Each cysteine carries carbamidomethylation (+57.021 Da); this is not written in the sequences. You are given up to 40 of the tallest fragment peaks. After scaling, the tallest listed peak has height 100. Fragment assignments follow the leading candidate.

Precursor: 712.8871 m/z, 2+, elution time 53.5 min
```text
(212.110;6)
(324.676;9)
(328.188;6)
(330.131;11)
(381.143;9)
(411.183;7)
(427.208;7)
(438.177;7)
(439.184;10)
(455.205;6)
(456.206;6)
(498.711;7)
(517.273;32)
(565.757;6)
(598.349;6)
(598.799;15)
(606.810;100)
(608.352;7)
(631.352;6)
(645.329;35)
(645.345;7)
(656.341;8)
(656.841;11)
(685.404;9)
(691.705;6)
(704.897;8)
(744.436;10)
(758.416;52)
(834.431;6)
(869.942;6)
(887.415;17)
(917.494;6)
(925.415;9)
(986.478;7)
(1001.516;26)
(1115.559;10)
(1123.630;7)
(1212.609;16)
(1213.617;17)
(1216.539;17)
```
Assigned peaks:
517.273: y5
645.329: y6
758.416: y7
1001.516: y9
1115.559: y10
1212.609: y11
606.810: y11^2
656.341: y12^2
455.205: PNGW internal
656.841: y12^2+i
1213.617: y11+i
Best candidate: IVPNGWIQGGDIR - 0.99
PTMs: none
Bonds covered: 7 of 12
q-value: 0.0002
Neutral mass: 1423.760 Da
Residues the ladder does not order: G5-W6, G9-R13

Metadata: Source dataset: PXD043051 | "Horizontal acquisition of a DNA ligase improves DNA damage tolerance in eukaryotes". The sample was obtained from Adineta vaga. Conditions of this sample: material: whole animal soluble protein extract. Digest: trypsin. Instrument of acquisition: timsTOF Pro.